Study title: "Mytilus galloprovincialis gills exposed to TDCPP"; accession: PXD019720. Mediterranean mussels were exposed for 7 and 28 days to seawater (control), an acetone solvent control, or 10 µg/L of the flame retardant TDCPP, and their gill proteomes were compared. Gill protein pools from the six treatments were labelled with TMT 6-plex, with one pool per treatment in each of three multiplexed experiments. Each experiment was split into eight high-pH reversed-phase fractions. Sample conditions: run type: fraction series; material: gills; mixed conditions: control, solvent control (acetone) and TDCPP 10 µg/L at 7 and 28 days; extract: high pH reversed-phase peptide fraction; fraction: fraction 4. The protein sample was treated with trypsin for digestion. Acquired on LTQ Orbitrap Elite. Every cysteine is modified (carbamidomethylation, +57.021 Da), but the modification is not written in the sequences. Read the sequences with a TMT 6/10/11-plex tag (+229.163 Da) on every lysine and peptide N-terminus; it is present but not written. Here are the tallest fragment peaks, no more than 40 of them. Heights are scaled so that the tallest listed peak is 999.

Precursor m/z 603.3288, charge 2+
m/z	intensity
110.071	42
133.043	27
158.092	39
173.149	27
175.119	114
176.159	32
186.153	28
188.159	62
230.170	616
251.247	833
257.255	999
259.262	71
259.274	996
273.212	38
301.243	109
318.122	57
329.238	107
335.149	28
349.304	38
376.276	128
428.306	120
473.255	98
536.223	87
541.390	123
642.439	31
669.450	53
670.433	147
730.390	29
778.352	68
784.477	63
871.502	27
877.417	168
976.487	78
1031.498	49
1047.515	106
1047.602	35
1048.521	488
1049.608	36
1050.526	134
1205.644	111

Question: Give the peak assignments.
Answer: 175.12 = y1, 335.15 = y2, 536.22 = y4, 778.35 = y6, 877.42 = y7, 329.24 = b1, 428.31 = b2, 541.39 = b3, 670.43 = b4, 784.48 = b5, 871.50 = b6, 158.09 = y1-NH3, 318.12 = y2-NH3, 301.24 = a1, 642.44 = a4, 1205.64 = precursor, 133.04 = imm(C(cam)), 230.17 = cleaved tag

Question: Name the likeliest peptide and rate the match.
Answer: VVLENSCR
Estimated confidence: confident, 99%